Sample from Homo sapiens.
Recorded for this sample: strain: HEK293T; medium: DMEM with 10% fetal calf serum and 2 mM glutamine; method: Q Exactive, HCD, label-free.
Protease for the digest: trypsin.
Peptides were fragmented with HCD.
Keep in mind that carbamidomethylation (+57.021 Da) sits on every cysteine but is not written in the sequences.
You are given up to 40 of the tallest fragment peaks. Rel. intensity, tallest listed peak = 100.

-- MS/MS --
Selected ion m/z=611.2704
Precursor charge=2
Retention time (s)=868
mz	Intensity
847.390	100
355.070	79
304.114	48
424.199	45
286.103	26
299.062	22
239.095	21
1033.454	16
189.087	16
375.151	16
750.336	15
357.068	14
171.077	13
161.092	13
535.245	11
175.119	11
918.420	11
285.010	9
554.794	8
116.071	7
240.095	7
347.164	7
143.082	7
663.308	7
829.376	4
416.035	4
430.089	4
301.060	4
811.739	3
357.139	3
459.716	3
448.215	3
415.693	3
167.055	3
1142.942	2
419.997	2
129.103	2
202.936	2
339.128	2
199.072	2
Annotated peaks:
  175.119 y1 +R
  347.164 y3 +GD
  448.215 y4 +T
  535.245 y5 +S
  663.308 y6 +Q
  750.336 y7 +S
  847.390 y8 +P
  424.199 y8 2+
  918.420 y9 +A
  459.716 y9 2+
  1033.454 y10 +D
  189.087 b2 +ST
  304.114 b3 +D
  375.151 b4 +A
  829.376 y8-H2O
  171.077 b2-H2O
  286.103 b3-H2O
  357.139 b4-H2O
  161.092 a2
Potential peptides:
* STDAPSQSTGDR: 0.99
Mods: none
Elemental formula: C46H76N16O23
Calculated monoisotopic mass: 1220.5269 Da
Precursor error: -0.6 ppm
Share of listed intensity explained: 64%
Cleavages seen: 9 of 11
Protein match: Trinucleotide repeat-containing gene 6B protein (TNRC6B, Q9UPQ9)
Protein positions: 406-417
Species: Homo sapiens
Neutral mass: 1220.526 Da